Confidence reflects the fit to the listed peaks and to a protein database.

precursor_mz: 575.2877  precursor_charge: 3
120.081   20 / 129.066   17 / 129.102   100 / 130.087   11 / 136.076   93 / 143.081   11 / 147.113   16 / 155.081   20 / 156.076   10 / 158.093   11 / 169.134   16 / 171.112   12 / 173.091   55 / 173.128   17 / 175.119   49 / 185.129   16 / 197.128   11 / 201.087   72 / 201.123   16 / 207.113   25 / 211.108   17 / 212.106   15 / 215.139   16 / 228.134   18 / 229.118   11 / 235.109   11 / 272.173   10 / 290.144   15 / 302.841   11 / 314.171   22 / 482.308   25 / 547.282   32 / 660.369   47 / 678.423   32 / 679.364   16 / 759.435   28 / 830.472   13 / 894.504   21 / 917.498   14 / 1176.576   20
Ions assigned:
| m/z | ion |
|---|---|
| 136.076 | imm. Y |
| 201.087 | b2 |
| 173.091 | a2 |
| 175.119 | y1 |
| 660.369 | y5 |
| 547.282 | y4 |
| 759.435 | y6 |
| 207.113 | int AY-CO |
| 314.171 | b3 |
| 1176.576 | y11 |
| 185.129 | int LA |
| 290.144 | y2 |
| 917.498 | y8 |
| 830.472 | y7 |
| 171.112 | int AV |
| 235.109 | int AY |
| 158.093 | y1-NH3 |
Ranked matches:
  AELAYGSDSAVLKEDR (prob. 0.50)
  AELAYGSDSAVIKEDR (prob. 0.50)
The I/L forms fit the peaks equally well.
Neutral mass: 1722.841 Da

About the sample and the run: Recorded for this sample: material: conidial surface peptides (trypsin shaving); medium: potato dextrose agar. The peptides come from proteins digested with trypsin. Acquisition instrument: Q Exactive HF.